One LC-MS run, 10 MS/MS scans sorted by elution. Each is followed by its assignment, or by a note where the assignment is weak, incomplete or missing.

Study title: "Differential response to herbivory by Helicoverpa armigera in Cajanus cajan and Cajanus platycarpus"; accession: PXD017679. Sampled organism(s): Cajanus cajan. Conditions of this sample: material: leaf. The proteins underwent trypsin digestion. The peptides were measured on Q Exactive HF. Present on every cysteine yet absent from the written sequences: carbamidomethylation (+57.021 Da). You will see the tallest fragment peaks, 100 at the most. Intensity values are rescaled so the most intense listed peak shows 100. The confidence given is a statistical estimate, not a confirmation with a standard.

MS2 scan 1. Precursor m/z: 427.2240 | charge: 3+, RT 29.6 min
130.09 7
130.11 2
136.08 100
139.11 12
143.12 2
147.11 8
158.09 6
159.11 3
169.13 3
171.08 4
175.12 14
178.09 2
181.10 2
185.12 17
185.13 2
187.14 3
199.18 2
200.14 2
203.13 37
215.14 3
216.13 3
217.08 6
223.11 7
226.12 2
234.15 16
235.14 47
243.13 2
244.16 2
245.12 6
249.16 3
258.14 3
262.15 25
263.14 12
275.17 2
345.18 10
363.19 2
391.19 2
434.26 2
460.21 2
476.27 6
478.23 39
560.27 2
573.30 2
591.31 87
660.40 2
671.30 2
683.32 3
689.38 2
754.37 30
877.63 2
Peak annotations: none
Match: none found

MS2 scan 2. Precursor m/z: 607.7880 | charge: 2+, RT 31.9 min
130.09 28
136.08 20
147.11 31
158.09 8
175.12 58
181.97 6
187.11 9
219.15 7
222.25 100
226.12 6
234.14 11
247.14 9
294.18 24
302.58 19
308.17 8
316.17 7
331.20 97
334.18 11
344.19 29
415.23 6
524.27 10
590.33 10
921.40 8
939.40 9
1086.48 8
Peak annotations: 147.11 (y1 +K), 294.18 (y2 +F), 524.27 (y4 +TE), 939.40 (y8), 1086.48 (y9 +F), 921.40 (b8), 130.09 (y1-NH3)
Match: KFENGDTEFK
Reliability: strong
Molecular formula: C54H79N13O19; Calculated mass: 1213.5615 Da; Bond coverage: 5 of 9; Species: Cajanus cajan

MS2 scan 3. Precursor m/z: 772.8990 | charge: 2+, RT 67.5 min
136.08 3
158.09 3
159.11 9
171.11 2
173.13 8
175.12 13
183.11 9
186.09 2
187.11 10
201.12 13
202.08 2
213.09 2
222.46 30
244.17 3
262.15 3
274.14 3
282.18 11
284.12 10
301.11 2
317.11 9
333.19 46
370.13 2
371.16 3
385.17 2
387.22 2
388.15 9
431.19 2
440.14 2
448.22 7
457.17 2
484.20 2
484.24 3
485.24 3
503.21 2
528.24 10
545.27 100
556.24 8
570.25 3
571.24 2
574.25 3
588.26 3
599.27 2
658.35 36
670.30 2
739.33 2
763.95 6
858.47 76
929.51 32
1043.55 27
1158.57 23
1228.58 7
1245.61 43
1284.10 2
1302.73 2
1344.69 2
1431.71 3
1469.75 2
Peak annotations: none
Match: no reliable match

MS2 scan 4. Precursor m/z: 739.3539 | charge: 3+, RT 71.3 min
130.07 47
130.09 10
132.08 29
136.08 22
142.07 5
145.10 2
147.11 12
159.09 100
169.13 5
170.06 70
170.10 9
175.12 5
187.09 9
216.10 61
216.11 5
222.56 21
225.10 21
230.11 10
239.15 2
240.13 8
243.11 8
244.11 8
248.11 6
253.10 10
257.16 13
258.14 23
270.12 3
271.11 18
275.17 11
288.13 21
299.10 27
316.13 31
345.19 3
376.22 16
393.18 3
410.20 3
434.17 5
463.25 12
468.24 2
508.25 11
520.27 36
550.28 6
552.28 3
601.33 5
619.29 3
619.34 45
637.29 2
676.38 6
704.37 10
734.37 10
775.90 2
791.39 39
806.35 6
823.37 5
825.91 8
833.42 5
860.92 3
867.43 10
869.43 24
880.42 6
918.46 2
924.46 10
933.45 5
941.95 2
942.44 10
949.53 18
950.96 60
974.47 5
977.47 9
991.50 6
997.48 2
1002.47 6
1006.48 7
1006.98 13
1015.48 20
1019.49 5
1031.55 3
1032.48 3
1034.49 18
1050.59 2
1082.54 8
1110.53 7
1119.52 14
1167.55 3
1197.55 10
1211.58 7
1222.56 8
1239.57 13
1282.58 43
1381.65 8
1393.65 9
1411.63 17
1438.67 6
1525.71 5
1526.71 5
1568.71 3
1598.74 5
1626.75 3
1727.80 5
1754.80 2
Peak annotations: none
Match: none found

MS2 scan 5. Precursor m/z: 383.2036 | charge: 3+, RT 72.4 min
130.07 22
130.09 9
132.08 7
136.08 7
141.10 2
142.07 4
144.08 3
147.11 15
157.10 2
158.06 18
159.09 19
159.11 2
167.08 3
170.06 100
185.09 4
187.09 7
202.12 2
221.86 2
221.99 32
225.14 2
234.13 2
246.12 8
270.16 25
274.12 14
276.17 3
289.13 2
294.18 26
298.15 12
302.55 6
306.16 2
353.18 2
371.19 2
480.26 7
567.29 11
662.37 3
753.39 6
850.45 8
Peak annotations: none
Match: not identified

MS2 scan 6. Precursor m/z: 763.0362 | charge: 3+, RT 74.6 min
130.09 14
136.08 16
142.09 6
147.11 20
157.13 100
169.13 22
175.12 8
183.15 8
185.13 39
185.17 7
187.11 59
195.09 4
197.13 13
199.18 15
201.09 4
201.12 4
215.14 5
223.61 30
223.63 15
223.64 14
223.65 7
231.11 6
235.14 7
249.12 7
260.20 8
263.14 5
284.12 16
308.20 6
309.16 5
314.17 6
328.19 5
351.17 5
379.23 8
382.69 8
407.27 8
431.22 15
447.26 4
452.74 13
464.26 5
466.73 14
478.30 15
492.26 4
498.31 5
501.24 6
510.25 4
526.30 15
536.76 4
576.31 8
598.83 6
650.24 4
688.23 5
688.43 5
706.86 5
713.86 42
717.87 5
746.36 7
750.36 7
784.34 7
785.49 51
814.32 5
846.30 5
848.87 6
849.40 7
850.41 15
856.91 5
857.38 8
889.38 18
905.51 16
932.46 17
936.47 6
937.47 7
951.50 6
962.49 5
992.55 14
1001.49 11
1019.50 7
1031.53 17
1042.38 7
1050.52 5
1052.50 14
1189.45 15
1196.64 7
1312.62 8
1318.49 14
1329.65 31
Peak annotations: 147.11 (y1 +K), 260.20 (y2 +I), 407.27 (y3 +F), 478.30 (y4 +A), 688.43 (y6 +PI), 785.49 (y7 +P), 717.87 (y12 2+), 856.91 (y14 2+ +DY), 185.13 (b2 +AI), 314.17 (b3 +E), 848.87 (b14 2+), 130.09 (y1-NH3), 157.13 (a2), 308.20 (PPI internal), 379.23 (PPIA internal), 526.30 (PPIAF internal), 136.08 (imm. Y)
Match: AIEFNDYCHSHQPPIAFIK
Reliability: very strong
Molecular formula: C105H151N27O29S; Calculated mass: 2286.0892 Da; Bond coverage: 11 of 18; Species: Cajanus cajan

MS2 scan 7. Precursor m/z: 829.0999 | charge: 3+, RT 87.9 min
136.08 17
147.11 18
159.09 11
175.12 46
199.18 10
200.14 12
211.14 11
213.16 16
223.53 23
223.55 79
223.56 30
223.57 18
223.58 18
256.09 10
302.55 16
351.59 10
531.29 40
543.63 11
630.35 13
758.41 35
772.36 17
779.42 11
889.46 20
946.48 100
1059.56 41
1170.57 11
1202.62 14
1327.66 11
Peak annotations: 175.12 (y1 +R), 531.29 (y5), 630.35 (y6 +V), 758.41 (y7 +Q), 889.46 (y8 +M), 946.48 (y9 +G), 1059.56 (y10 +I), 1327.66 (b13), 213.16 (VI internal), 159.09 (imm. W)
Match: IGQGSVIKGWDEGVIGMQVGEVAR
Reliability: strong
Molecular formula: C108H177N31O34S; Calculated mass: 2484.2795 Da; Bond coverage: 8 of 23; Species: Cajanus cajan

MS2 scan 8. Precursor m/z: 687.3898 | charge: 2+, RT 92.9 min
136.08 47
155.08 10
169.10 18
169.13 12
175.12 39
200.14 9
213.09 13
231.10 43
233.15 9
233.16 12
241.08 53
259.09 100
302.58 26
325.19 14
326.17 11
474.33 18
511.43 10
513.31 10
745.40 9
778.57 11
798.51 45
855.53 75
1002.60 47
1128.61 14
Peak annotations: 474.33 (y4), 798.51 (y7 +PVQ), 855.53 (y8 +G), 1002.60 (y9 +F), 259.09 (b2 +EE), 241.08 (b2-H2O), 231.10 (a2), 155.08 (GP internal), 325.19 (PVQ internal)
Match: EEIFGPVQTILK
Reliability: strong
Molecular formula: C64H104N14O19; Calculated mass: 1372.7602 Da; Bond coverage: 5 of 11; Species: Cajanus cajan

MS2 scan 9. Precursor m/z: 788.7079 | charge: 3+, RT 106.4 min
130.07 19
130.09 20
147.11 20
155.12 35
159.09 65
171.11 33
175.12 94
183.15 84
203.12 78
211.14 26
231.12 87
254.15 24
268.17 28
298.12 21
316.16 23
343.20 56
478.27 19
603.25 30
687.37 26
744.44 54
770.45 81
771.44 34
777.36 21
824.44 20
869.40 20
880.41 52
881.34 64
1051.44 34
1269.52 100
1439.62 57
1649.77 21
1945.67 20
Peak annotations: 175.12 (y1 +R), 603.25 (y4 +MCH), 881.34 (y6 +YD), 1051.44 (y8 +GI), 1269.52 (y10 +SM), 1439.62 (y12 +GI), 1649.77 (y14 +PI), 231.12 (b2 +VM), 880.41 (y15-H2O 2+), 203.12 (a2), 171.11 (VA internal), 183.15 (PI-CO internal), 211.14 (PI internal), 268.17 (PIG internal), 159.09 (imm. W)
Match: VMVAWQPIGISMGIYDMCHR
Reliability: strong
Molecular formula: C104H162N28O27S4; Calculated mass: 2363.1047 Da; Bond coverage: 8 of 19

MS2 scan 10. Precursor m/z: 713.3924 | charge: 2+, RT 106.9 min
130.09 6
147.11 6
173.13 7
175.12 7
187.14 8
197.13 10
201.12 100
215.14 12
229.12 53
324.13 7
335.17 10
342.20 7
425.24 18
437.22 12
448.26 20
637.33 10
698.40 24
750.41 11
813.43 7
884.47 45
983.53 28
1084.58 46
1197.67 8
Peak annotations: none
Match: unknown